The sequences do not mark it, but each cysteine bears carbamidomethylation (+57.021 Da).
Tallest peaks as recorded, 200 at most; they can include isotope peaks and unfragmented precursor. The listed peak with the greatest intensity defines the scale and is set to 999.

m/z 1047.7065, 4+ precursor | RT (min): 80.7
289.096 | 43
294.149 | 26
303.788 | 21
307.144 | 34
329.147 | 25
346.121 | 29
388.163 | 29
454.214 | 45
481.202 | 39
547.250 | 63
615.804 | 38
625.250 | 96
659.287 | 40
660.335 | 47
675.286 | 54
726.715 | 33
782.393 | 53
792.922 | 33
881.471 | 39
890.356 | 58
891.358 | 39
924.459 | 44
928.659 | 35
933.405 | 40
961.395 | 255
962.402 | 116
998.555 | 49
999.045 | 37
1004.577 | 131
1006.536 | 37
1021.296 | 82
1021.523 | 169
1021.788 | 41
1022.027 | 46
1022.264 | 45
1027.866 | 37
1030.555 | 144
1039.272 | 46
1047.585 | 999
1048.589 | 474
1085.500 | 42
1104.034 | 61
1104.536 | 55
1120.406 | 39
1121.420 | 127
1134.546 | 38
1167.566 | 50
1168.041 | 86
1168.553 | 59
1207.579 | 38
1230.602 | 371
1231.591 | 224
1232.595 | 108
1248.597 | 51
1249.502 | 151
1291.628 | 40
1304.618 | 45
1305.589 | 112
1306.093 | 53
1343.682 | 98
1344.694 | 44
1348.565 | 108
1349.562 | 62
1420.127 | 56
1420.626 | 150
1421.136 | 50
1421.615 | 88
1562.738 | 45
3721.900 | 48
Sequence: RVGCGECAACQVTEDCGACSTCLLQLPHDVASGLFCK at M+1
Conf.: fair, 80%
Other candidates: RVGCGECAACQVTEDCGACSTCLLQ(deam)LPHDVASGLFCK - speculative, 10%
Either deamidation, or the instrument picked a heavier isotope.
From protein: Methyl-CpG-binding domain protein 1 (MBD1, Q9UIS9) | Neutral mass: 4186.797 Da (M+1 peak)
Assigned peaks under the best match:
mz,ion
289.096,int CQ
307.144,y2
454.214,y3
481.202,b9^2
615.804,y11^2
625.250,b11^2
659.287,b6
782.393,y7
792.922,y14^2
881.471,y8
890.356,b8
891.358,b8 iso1
933.405,a9
961.395,b9
962.402,b9 iso1
1121.420,b10
1167.566,y21^2
1230.602,y11
1249.502,b11
1343.682,y12
1344.694,y12 iso1
1348.565,b12
1349.562,b12 iso1
1420.127,y25^2
1420.626,y25^2 iso1
1421.136,y25^2 iso2

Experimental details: The sample was taken from Homo sapiens. Sample conditions: strain: U2OS; treatment: hydroxyurea; time: 2 h; extract: His10-SUMO-2 conjugate purification (denaturing). The peptides result from digestion with trypsin. Peptides were fragmented with HCD.